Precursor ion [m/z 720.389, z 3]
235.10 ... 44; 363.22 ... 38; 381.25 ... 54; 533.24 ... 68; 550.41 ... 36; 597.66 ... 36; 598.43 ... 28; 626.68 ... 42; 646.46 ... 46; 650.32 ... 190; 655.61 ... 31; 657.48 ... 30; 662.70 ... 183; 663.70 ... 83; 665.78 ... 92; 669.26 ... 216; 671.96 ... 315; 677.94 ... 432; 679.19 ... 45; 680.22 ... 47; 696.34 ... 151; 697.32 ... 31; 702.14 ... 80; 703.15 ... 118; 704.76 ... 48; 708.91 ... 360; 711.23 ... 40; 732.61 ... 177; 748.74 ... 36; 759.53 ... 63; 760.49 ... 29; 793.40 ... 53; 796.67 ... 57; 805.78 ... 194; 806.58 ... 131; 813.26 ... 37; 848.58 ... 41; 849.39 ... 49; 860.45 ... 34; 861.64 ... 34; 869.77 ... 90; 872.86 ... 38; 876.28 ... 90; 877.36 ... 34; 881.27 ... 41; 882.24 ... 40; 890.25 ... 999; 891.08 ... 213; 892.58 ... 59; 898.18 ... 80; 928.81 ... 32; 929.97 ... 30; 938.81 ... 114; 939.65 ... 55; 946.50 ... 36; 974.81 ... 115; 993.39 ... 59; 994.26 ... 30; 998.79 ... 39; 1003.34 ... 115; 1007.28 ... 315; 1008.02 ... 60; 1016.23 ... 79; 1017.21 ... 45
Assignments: 381.25 y3+ +PHK, 696.34 y6+ +FPA, 869.77 y14++, 974.81 y16++ +PL, 650.32 y16+++, 1003.34 y17++ +G, 669.26 y17+++, 550.41 b6+, 732.61 b13++, 890.25 b16++ +FPA, 938.81 b17++ +P, 1007.28 b18++ +H, 671.96 b18+++, 363.22 y3-H2O+, 793.40 y7-H2O+, 665.78 b12-H2O++ or b18-H2O+++, 805.78 y13++ or b14++, 697.32 y6+ 13C
Putative peptide: GPGPLKNWTQIRDFPAPHK [0.99]
Modifications: none | Formula: C100H151N29O25 | Calculated mass: 2158.1436 Da | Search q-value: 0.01 | Organism: Bacillus subtilis | Precursor neutral mass: 2158.145 Da | Residues the ladder does not order: G1-P2, P4-L5, N7-D13, F14-A16

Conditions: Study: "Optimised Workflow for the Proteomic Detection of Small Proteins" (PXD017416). Sample species: Bacillus subtilis subsp. subtilis str. 168. Experimental condition: strain: 168 trp+; material: cells (intracellular proteins); extract: Arg-C digest; method: LTQ Orbitrap Elite, CID. Fragmented by CID. Expect fragment mass errors of up to 0.5 m/z.